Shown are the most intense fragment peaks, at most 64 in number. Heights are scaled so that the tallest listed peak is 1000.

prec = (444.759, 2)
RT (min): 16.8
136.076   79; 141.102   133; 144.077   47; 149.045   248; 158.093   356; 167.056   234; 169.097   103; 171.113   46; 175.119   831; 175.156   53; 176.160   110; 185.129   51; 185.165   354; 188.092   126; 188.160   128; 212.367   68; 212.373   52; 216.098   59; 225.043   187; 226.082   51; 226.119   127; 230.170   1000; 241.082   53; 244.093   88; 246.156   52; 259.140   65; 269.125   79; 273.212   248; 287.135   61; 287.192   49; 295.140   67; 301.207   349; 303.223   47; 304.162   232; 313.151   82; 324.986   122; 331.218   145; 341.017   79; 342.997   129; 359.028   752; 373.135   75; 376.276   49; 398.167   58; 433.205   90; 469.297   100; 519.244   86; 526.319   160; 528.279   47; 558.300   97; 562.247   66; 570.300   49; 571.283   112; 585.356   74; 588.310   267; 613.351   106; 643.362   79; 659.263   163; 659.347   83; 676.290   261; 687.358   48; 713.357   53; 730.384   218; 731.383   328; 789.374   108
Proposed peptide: (tmt)-APAGSTR [98%]
Theoretical neutral mass: 887.5028 Da
Explained intensity: 40%
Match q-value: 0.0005
From protein: S-methylmethionine--homocysteine S-methyltransferase BHMT2 (Bhmt2, Q91WS4)
Position in protein: 2-8
Neutral mass: 887.503 Da
Fragment assignments: 175.119 y1, 588.310 y6, 301.207 b1, 469.297 b3, 526.319 b4, 613.351 b5, 158.093 y1-17, 259.140 y2-17, 570.300 y6-18, 571.283 y6-17, 273.212 a1, 585.356 a5, 216.098 internal AGS, 226.119 internal PAG, 313.151 internal PAGS, 230.170 whole tag

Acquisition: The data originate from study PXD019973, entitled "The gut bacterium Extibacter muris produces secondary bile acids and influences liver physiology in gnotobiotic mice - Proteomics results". The sample was prepared from Mus musculus. Conditions of this sample: material: liver. The protease here was trypsin. Spectra from Q Exactive HF.